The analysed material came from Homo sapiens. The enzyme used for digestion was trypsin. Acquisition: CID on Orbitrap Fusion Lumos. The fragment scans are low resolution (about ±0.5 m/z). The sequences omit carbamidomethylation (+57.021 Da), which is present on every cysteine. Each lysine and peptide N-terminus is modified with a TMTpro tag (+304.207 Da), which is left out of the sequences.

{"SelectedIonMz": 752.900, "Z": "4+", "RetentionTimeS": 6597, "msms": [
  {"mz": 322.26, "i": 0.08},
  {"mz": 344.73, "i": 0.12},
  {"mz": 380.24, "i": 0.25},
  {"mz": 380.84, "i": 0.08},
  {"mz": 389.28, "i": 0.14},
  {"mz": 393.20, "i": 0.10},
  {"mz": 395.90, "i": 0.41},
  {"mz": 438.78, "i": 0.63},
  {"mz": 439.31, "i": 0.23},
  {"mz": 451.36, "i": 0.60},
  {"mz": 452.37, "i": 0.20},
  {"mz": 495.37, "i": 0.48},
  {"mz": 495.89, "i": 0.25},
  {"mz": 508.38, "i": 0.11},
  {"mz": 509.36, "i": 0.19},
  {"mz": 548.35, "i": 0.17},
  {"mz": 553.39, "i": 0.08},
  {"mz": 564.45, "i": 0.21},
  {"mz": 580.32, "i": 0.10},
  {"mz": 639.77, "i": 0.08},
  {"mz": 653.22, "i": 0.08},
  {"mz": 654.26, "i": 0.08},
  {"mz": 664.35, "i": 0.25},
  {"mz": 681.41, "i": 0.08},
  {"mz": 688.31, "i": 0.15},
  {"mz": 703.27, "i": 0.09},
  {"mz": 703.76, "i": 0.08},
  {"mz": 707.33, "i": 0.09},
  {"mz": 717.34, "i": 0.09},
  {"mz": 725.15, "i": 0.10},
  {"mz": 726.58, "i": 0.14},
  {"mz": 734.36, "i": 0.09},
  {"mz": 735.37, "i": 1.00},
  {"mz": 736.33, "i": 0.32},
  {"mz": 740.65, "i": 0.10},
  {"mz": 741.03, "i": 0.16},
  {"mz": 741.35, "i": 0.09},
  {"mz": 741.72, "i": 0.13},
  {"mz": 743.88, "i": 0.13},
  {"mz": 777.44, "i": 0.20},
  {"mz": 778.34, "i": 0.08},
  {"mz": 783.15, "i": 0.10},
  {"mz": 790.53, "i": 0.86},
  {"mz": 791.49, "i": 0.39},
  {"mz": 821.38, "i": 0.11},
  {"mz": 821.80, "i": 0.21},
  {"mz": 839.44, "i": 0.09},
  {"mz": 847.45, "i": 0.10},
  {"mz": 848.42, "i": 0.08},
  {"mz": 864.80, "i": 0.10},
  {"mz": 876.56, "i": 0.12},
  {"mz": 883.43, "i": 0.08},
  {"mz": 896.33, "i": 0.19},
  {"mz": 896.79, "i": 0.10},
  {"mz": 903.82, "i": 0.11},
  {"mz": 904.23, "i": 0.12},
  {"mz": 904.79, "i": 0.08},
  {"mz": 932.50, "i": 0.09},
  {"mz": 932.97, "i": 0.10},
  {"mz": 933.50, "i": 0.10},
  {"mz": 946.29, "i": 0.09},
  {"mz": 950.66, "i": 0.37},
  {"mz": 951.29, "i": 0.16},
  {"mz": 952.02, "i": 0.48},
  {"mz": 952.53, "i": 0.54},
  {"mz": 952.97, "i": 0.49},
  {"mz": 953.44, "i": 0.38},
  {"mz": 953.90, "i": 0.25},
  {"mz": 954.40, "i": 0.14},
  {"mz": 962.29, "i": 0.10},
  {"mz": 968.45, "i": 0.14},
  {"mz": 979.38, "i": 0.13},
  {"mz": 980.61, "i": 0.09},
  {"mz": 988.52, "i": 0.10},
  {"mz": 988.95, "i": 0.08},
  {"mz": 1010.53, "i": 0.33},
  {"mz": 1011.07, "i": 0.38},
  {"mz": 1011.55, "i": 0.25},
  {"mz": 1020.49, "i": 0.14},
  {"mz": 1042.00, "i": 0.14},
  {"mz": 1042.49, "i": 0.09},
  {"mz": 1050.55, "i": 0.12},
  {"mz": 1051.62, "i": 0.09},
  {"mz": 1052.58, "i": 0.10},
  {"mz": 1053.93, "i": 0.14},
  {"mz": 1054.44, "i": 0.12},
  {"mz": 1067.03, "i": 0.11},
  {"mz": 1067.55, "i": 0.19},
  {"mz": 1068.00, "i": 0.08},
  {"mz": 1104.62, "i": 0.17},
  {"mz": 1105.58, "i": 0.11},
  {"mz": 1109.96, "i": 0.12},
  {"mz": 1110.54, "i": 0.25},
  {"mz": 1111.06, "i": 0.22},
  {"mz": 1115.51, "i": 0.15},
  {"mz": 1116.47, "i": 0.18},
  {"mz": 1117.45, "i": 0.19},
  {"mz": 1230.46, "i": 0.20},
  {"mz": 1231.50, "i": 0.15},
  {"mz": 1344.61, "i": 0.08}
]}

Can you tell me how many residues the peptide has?
A total of 22 residues.

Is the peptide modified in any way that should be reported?
No, none to report.

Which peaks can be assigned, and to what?
y4(2+) 395.90
y1 451.36
y1 M+1 452.37
b3 548.35
y7(2+) 553.39
y2 564.45
b6 777.44
b6 M+1 778.34
y4 790.53
y4 M+1 791.49
b7 876.56
b15(2+) 952.53
y14(2+) 1010.53
y15(2+) 1067.03
b9 1104.62

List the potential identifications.
- TAAASAVLDPEEEWEAMLPELK	very high

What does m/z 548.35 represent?
That peak, m/z 548.35, is b3: the first 3 residues (TAA), charge 1+.

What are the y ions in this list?
y1, y2, y4, y7, y14 and y15.

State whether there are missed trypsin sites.
It has none.